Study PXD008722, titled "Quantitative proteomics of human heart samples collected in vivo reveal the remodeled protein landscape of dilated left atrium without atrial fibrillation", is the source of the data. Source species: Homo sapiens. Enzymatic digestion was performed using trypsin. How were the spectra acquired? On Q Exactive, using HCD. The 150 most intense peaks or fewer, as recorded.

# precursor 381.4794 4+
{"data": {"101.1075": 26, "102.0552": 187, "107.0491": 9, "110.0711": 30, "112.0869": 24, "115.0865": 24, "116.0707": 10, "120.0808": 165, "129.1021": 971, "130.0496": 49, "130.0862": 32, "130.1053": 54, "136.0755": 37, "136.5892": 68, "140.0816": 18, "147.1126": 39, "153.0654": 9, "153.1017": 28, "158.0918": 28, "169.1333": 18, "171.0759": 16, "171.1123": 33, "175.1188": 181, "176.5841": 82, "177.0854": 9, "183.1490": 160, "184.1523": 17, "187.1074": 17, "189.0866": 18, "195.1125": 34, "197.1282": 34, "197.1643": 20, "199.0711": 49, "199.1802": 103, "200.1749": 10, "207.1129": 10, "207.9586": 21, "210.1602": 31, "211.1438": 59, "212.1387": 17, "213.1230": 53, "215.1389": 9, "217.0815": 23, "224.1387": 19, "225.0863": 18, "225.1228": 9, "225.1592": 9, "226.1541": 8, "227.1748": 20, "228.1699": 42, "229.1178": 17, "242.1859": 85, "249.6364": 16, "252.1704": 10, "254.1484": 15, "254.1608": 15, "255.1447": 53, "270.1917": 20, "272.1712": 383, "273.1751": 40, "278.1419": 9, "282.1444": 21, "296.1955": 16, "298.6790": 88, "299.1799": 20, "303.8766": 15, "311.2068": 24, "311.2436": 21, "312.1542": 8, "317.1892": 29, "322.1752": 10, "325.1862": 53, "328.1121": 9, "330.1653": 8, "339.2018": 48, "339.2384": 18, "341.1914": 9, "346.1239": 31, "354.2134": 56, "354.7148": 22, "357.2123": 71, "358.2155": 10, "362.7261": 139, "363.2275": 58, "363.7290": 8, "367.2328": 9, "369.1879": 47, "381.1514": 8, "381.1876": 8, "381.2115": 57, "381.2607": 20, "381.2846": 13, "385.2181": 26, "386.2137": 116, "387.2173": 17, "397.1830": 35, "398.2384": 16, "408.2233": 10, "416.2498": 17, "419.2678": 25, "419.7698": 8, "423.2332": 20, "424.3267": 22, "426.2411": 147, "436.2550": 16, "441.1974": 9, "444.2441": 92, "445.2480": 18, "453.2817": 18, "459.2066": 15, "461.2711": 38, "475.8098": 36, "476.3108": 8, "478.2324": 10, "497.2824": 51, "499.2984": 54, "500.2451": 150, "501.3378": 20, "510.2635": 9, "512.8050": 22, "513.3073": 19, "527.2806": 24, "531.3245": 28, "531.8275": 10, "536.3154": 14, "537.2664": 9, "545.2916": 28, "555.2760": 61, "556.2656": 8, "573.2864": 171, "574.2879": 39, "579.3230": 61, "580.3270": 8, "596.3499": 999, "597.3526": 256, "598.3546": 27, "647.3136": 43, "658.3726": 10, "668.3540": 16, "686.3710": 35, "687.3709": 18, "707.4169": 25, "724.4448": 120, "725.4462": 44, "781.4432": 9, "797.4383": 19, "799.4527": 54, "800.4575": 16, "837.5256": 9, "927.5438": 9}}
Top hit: KVESELIKPINPR
Probability: 99%
Modifications: none
Precursor error: +0.4 ppm
Intensity explained: 60%
Cleavages seen: 11 of 12
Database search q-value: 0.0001
Order not fixed by the main ion series: K1-V2
Fragment annotation: a1 (101.1075) | Imm-E (102.0552) | Imm-R-17 (112.0869) | y2(2+) (136.5892) | y1-17 (158.0918) | y1 (175.1188) | ES-28 internal (189.0866) | ES-18 internal (199.0711) | LI-28 internal (199.1802) | a2 (200.1749) | b2-18 (210.1602) | b2-17 (211.1438) | ES internal (217.0815) | KP internal (226.1541) | LI internal (227.1748) | b2 (228.1699) | VE internal (229.1178) | IK internal (242.1859) | y2-18 (254.1608) | y2-17 (255.1447) | y2 (272.1712) | y2 isotope (273.1751) | b5-18(2+) (278.1419) | y5(2+) (298.6790) | y5(2+) isotope (299.1799) | SEL-18 internal (312.1542) | PIN internal (325.1862) | ESE-18 internal (328.1121) | SEL internal (330.1653) | b3-18 (339.2018) | IKP internal (339.2384) | ESE internal (346.1239) | y6-17(2+) (354.2134) | y6-17(2+) isotope (354.7148) | b3 (357.2123) | b3 isotope (358.2155) | y6(2+) (362.7261) | y6(2+) isotope (363.2275) | y6(2+) 2nd isotope (363.7290) | y3-17 (369.1879) | y3 (386.2137) | y3 isotope (387.2173) | a4 (416.2498) | y7(2+) (419.2678) | y7(2+) isotope (419.7698) | b4 (444.2441) | b4 isotope (445.2480) | KPIN internal (453.2817) | ESEL internal (459.2066) | y8(2+) (475.8098) | y8(2+) isotope (476.3108) | y4 (499.2984) | b9(2+) (512.8050) | b9(2+) isotope (513.3073) | y9-18(2+) (531.3245) | y9-18(2+) isotope (531.8275) | a5 (545.2916) | b5-18 (555.2760) | b5-17 (556.2656) | b5 (573.2864) | b5 isotope (574.2879) | y5-17 (579.3230) | y5-17 isotope (580.3270) | y5 (596.3499) | y5 isotope (597.3526) | y5 2nd isotope (598.3546) | a6 (658.3726) | b6-18 (668.3540) | b6 (686.3710) | b6 isotope (687.3709) | y6-17 (707.4169) | y6 (724.4448) | y6 isotope (725.4462) | b7-18 (781.4432) | b7 (799.4527) | b7 isotope (800.4575) | y7 (837.5256) | b8 (927.5438)